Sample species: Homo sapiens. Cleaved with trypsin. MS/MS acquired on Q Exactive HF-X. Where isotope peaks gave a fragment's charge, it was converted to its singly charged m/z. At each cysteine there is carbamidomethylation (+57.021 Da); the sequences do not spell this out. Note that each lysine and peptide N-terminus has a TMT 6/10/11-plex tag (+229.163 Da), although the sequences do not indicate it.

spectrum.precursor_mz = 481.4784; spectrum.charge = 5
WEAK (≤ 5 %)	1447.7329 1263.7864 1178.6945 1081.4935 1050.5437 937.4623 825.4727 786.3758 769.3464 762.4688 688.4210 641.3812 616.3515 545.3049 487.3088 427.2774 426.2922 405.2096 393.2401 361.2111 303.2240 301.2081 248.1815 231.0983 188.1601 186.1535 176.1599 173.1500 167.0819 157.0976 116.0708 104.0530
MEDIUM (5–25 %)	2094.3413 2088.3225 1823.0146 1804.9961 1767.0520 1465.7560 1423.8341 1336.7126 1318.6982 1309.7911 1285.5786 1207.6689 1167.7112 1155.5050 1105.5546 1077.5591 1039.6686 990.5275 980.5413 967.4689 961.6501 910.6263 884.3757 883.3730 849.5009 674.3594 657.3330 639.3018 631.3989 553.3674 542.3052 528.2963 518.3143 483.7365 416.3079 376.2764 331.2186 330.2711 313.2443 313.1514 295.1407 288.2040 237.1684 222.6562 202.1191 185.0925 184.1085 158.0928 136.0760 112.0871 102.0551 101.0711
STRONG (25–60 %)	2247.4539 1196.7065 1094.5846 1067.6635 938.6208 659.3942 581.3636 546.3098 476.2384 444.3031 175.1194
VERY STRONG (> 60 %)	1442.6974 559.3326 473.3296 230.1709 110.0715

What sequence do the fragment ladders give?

Converting the precursor at m/z 481.4784 (5+) to neutral mass gives 2402.356 Da.

The y ladder begins at 19.018 (water plus a proton) and is read from the C-terminus:
y1 175.1194: +156.1016 = R
y3 405.2096: +230.0902 = a gap that could be E + T, or M + V
y4 762.4688: +357.2592 = K(+229.16)
y5 849.5009: +87.0321 = S
y6 980.5413: +131.0404 = M
y7 1094.5846: +114.0433 = N
y8 1207.6689: +113.0843 = L/I
y9 1336.7126: +129.0437 = E
y10 1465.7560: +129.0434 = E
y11 1823.0146: +357.2586 = K(+229.16)
Subtracting the last y ion from MH+: 580.35 = a gap of unknown composition

Start at 1.007 (a proton) and follow the b series from the N-terminus:
b1 331.2186: +330.2113 = T with the terminal +229.16
b2 444.3031: +113.0845 = L/I
b3 581.3636: +137.0605 = H
b4 938.6208: +357.2572 = K(+229.16)
b5 1067.6635: +129.0427 = E
b6 1196.7065: +129.0430 = E
b7 1309.7911: +113.0846 = L/I
b8 1423.8341: +114.0430 = N

From these steps alone: TLHKEELNMSK[gap 230.0902]R. L stands for leucine or isoleucine, which have the same mass.

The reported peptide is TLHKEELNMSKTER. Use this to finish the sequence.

Gap 230.0902 -> TE (230.090)
Calculated mass 2402.356 Da; observed 2402.356 Da.

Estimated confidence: 99%
Ion assignments: E immonium 102.0551, M immonium 104.0530, H immonium 110.0715, R-NH3 immonium 112.0871, y(1)-NH3+ 158.0928, y(1)+ 175.1194, intact tag 230.1709, a(1)+ 303.2240, b(1)+ 331.2186, y(3)+ 405.2096, a(2)+ 416.3079, b(2)-H2O+ 426.2922, b(2)+ 444.3031, a(3)+ 553.3674, b(3)+ 581.3636, int. KEE 616.3515, y(4)+ 762.4688, y(5)+ 849.5009, a(4)+ 910.6263, b(4)+ 938.6208, y(6)+ 980.5413, a(5)+ 1039.6686, b(5)+ 1067.6635, y(7)-NH3+ 1077.5591, y(7)+ 1094.5846, b(6)-H2O+ 1178.6945, b(6)+ 1196.7065, y(8)+ 1207.6689, b(7)+ 1309.7911, y(9)-H2O+ 1318.6982, y(9)+ 1336.7126, b(8)+ 1423.8341, y(10)-H2O+ 1447.7329, y(10)+ 1465.7560, y(11)-H2O+ 1804.9961, y(11)+ 1823.0146